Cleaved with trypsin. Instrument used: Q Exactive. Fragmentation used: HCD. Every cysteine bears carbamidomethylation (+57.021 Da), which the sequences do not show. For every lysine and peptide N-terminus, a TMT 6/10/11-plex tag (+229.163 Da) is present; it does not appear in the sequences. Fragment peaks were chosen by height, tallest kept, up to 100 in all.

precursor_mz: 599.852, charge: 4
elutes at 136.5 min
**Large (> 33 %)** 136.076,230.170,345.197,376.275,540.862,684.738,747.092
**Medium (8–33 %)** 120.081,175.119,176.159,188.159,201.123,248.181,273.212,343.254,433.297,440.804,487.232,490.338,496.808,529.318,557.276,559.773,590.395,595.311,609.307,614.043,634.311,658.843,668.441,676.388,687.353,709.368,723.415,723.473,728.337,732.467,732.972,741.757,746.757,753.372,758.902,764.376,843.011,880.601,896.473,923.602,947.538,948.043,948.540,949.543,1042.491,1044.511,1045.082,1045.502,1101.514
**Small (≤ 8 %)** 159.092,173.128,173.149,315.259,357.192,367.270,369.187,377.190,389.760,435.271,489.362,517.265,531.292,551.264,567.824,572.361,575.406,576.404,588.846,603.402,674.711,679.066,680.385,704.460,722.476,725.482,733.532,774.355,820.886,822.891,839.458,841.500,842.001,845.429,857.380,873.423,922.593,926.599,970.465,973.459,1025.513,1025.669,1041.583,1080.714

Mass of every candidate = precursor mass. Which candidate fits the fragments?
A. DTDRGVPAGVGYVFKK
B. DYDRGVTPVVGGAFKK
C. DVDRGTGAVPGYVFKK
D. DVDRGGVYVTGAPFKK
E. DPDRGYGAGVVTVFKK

Option: E; peptide: DPDRGYGAGVVTVFKK.

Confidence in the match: almost certain
Peak identities: 230.170 [tag ion]; 345.197 [b1]; 684.738 [y15³⁺]; 376.275 [y1]; 540.862 [y5²⁺]; 136.076 [immonium Y]; 590.395 [y6²⁺]; 557.276 [b3]; 753.372 [b5-NH3]; 614.043 [y13³⁺]; 609.307 [b10²⁺]; 658.843 [b11²⁺]; 440.804 [y3²⁺]; 120.081 [immonium F]; 880.601 [y3]; 709.368 [b12²⁺]; 668.441 [y8²⁺]; 487.232 [b7-NH3²⁺]; 490.338 [y4²⁺]; 559.773 [b9²⁺]; 1101.514 [b9-NH3]; 732.972 [y10²⁺ iso1]; 758.902 [b13²⁺]; 732.467 [y10²⁺]; 201.123 [int(VT)]; 367.270 [y2²⁺]; 377.190 [b5-NH3²⁺]; 1080.714 [y5]; 357.192 [b4²⁺]; 973.459 [b7-NH3]; 173.128 [int(VT-CO)]; 733.532 [y2]; 369.187 [int(PDR)]; 551.264 [b9-NH3²⁺]
Probable co-eluting peptide: LEGFYGER (2+, m/z 600.32): 175.119 [y1]; 529.318 [b3]; 676.388 [b4]; 728.337 [y6]; 857.380 [y7]; 896.473 [b6]; 1025.513 [b7]